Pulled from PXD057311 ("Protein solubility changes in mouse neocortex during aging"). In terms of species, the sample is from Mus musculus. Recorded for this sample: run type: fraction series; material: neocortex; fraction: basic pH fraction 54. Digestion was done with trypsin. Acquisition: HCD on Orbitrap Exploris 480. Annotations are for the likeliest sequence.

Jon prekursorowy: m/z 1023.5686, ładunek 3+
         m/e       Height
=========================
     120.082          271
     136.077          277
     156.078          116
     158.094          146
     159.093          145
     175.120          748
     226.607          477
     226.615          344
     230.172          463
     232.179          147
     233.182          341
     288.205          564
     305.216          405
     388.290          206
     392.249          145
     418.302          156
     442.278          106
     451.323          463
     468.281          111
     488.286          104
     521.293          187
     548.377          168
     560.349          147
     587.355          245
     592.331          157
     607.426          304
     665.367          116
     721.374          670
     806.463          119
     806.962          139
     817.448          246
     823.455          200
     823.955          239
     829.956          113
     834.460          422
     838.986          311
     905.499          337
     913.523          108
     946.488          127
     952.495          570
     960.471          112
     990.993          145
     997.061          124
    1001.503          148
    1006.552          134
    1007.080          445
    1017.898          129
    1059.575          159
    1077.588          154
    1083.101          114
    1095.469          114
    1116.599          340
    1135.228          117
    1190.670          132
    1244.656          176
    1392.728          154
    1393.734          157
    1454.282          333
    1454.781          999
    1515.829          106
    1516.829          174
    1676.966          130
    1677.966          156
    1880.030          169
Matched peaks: {"158.094": "y1-NH3", "175.120": "y1", "288.205": "y2", "305.216": "intact tag", "392.249": "b1", "488.286": "y4", "521.293": "b2", "587.355": "y5", "592.331": "b3", "721.374": "b4", "806.463": "a5", "817.448": "y7", "834.460": "b5", "838.986": "y12 2+", "905.499": "b6", "946.488": "y8", "1006.552": "b7", "1017.898": "precursor-NH3 3+", "1059.575": "y9", "1077.588": "b8", "1116.599": "y10", "1190.670": "b9", "1244.656": "y11", "1392.728": "b11", "1393.734": "b11 isotope", "1676.966": "y12", "1677.966": "y12 isotope"}
Best candidate: [TMTpro]-SEAELATALSDK[TMTpro]QGLETEVAELR
P(correct): 0.99
Mods: a TMTpro tag on the N-terminus and a TMTpro tag on K12
Chemical formula: C119[13C]14H224N30[15N]4O47
Theoretical neutral mass: 3067.6534 Da
Matched intensity: 43%
Cleavages seen: 19 of 22
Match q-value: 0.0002
Precursor neutral mass: 3067.684 Da
Order taken from the database: S10-D11, T17-E18, A20-E21